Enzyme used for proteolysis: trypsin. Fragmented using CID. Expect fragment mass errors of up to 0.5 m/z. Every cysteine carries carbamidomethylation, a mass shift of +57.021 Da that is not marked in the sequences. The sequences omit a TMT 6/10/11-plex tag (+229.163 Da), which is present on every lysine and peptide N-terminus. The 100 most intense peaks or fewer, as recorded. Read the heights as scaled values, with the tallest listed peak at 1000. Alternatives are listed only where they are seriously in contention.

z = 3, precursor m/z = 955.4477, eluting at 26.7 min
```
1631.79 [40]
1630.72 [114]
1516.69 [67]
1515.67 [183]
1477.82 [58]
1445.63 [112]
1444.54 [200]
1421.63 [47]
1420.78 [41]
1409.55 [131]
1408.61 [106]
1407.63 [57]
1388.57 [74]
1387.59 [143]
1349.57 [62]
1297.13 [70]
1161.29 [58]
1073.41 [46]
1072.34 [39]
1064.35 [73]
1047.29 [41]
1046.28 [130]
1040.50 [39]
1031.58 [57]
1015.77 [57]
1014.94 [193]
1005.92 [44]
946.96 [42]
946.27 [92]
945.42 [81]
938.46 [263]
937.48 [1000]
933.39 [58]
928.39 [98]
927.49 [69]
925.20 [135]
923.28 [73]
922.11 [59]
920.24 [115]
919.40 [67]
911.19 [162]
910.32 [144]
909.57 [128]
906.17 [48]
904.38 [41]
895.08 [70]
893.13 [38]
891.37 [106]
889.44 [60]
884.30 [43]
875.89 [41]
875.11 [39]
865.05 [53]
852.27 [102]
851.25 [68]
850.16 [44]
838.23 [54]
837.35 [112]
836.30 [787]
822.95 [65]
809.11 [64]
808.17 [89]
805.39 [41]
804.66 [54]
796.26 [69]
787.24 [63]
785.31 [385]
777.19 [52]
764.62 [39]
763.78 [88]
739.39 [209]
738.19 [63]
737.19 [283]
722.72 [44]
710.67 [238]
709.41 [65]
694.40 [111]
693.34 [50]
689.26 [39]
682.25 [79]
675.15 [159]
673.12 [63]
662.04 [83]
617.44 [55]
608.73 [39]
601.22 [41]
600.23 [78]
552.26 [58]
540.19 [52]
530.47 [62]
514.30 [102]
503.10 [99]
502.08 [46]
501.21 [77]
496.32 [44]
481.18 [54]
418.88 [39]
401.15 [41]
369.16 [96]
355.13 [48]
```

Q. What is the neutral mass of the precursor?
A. 2863.321 Da, where the mass equals 3 times (m/z − 1.00728).

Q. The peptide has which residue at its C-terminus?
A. Arginine, symbol R.

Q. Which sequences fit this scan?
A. ESPGHVPSTLDAGPEDTCPSAEEPR
Assignment confidence: confident, 99%

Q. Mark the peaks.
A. {"401.15": "y_3", "785.31": "y_7", "945.42": "y_8", "1046.28": "y_9", "1387.59": "y_12", "694.40": "y_12 2+", "1444.54": "y_13", "722.72": "y_13 2+", "1515.67": "y_14", "1630.72": "y_15", "1014.94": "y_19 2+", "600.23": "b_4", "737.19": "b_5", "369.16": "b_5 2+", "933.39": "b_7", "1349.57": "b_11", "675.15": "b_11 2+", "1420.78": "b_12", "710.67": "b_12 2+", "1477.82": "b_13", "739.39": "b_13 2+", "852.27": "b_15 2+", "910.32": "b_16 2+", "1040.50": "b_18 2+", "1297.13": "b_23 2+", "928.39": "y_8-NH3", "836.30": "b_6 or y_24 3+", "738.19": "b_5 M+1", "1047.29": "y_9 M+1", "1388.57": "y_12 M+1", "1445.63": "y_13 M+1", "1516.69": "y_14 M+1", "1631.79": "y_15 M+1"}

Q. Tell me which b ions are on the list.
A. b4, b5, b7, b11, b12, b13, b15, b16, b18 and b23.

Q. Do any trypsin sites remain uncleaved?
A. Count: 0.

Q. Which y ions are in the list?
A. y3, y7, y8, y9, y12, y13, y14, y15 and y19.